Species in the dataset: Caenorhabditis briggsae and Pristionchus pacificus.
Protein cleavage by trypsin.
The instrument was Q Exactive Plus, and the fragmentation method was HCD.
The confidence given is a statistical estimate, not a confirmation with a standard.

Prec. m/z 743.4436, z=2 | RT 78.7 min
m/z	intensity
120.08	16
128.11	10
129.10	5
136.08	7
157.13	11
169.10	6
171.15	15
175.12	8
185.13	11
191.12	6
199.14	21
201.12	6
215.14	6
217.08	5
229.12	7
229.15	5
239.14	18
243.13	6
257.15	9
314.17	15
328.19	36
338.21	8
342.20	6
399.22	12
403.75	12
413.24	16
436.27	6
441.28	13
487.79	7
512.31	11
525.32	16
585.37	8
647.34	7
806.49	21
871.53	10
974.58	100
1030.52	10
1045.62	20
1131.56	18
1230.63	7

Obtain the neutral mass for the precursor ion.
1484.873 Da [(m/z − 1.00728) × 2].

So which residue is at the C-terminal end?
Arginine, symbol R.

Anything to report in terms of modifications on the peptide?
No.

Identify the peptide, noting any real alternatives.
1. VVEIAPAPALPPGVR [99%]

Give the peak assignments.
ion	m/z
y10	974.58
b3	328.19
b2	199.14
y8	806.49
y11	1045.62
y5	525.32
a2	171.15
internal EIA	314.17
b4	441.28
y8^2	403.75
internal IA	185.13
b5	512.31
internal IA-CO	157.13
y1	175.12
y10^2	487.79
internal VE	229.12
internal VEI	342.20
internal VE-CO	201.12
internal AP	169.10
internal EI-CO	215.14
internal EI	243.13

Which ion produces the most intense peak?
m/z 974.58: y10, the last 10 residues (PAPALPPGVR), charge 1+.